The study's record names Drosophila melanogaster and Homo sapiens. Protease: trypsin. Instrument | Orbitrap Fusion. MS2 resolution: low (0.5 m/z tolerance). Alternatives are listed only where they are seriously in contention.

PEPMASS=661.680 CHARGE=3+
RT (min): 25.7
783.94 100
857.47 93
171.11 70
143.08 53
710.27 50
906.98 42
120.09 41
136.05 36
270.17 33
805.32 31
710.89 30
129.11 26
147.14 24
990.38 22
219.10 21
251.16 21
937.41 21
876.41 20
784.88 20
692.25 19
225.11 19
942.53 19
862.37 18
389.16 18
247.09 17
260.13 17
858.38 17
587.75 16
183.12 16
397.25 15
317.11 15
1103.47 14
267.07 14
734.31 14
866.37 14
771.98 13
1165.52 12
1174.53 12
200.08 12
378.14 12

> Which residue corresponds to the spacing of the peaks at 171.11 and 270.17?
That is a gap of 99.06, so it matches valine (V) (residue mass 99.07).

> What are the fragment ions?
Imm-F = 120.09, y_1-H2O = 129.11, a_2 = 143.08, y_1 = 147.14, b_2 = 171.11, y_2 = 260.13, b_3 = 270.17, y_10^2 = 587.75, y_13^2 = 710.27, y_6 = 734.31, y_14^2 = 783.94, y_15^2 = 857.47, y_16^2 = 906.98, y_17^2 = 942.53, y_8 = 990.38, y_9 or b_11-H2O = 1103.47, y_10 = 1174.53

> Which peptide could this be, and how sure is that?
VAVFFGGMAIQKDEETLK
Conf.: firm
Lower-ranked matches: nothing close

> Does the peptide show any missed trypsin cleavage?
1: after K12.

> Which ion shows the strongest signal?
The peak at m/z 783.94 comes from y_14^2, that is, the last 14 residues (FGGMAIQKDEETLK), charge 2+.